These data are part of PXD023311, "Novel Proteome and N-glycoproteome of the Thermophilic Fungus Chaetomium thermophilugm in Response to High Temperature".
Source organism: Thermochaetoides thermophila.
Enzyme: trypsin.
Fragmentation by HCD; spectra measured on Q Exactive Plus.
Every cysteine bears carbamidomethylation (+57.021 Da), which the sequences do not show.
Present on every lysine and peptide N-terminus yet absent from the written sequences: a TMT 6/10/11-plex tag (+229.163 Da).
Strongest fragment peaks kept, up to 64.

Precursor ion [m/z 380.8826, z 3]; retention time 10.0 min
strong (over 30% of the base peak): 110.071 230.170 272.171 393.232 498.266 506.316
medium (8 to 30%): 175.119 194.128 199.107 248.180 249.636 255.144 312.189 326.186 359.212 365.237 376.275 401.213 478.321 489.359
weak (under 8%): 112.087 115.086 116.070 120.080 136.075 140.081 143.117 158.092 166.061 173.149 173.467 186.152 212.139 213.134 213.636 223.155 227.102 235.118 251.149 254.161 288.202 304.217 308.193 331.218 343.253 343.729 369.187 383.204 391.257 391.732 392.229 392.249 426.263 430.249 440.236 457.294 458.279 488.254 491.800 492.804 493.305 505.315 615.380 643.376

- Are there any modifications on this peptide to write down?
  Modifications to report: none.

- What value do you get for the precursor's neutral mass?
  1139.626 Da, calculated as (m/z − 1.00728) × 3.

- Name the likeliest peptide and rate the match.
  YLHPEPR
Probability: 99%
Not ruled out: nothing close

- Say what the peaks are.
  110.07 (Imm-H), 272.17 (y2), 393.23 (b1), 506.32 (b2), 230.17 (tag ion), 498.27 (y4), 175.12 (y1), 365.24 (a1), 478.32 (a2), 255.14 (y2-NH3), 199.11 (PE-CO internal), 249.64 (y4++), 401.21 (y3), 227.10 (PE internal), 615.38 (a3), 643.38 (b3), 158.09 (y1-NH3), 383.20 (y3-H2O), 112.09 (Imm-R-NH3), 254.16 (y2-H2O), 235.12 (HP internal), 136.08 (Imm-Y), 251.15 (LH internal), 223.16 (LH-CO internal)

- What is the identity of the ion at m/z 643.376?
  The peak at m/z 643.376 is assigned to b3, which represents the first 3 residues (YLH), charge 1+.